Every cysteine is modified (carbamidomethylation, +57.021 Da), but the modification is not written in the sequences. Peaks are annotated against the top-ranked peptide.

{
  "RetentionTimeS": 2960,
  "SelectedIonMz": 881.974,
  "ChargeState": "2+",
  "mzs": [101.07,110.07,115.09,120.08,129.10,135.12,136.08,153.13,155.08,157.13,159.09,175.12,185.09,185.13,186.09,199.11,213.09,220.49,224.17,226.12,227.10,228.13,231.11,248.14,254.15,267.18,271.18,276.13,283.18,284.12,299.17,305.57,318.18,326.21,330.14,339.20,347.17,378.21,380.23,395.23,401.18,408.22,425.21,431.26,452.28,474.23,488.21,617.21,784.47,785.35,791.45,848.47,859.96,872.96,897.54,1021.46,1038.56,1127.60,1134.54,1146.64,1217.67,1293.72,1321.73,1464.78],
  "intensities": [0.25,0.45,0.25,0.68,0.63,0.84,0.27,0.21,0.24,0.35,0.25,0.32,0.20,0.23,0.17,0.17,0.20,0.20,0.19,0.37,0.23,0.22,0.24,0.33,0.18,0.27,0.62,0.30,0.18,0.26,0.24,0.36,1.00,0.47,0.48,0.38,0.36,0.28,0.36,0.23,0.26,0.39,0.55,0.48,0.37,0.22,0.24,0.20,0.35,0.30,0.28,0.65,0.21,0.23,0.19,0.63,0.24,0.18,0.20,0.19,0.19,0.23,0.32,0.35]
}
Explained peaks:
y1: 153.13
y2: 267.18
y3: 395.23
y6: 791.45
y7: 848.47
y10: 1146.64
y11: 1217.67
b2: 276.13
b3: 347.17
y1-H2O: 135.12
y3-NH3: 378.21
b3-NH3: 330.14
b4-NH3: 401.18
b8-NH3: 785.35
a1: 101.07
a2: 248.14
p-H2O²⁺: 872.96
imm. F: 120.08
imm. W: 159.09
Sequence: QFAAQANAIGPWIQNK(+6.02) (prob. 99%)
Theoretical neutral mass: 1761.9258 Da
Explained intensity: 31%
Backbone bonds with an ion: 9 of 15
Neutral mass: 1761.933 Da
Order not shown by the fragments: Q1-F2, A4-Q5, N7-I9, P11-I13

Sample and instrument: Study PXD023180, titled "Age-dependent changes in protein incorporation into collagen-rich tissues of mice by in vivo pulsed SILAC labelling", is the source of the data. The biological source of the sample is Mus musculus. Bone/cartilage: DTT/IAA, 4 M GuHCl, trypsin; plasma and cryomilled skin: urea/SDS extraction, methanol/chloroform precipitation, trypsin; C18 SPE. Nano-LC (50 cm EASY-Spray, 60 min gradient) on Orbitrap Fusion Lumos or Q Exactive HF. Recorded for this sample: treatment: pulsed SILAC heavy lysine diet. The digest was prepared with trypsin. Fragmentation: HCD.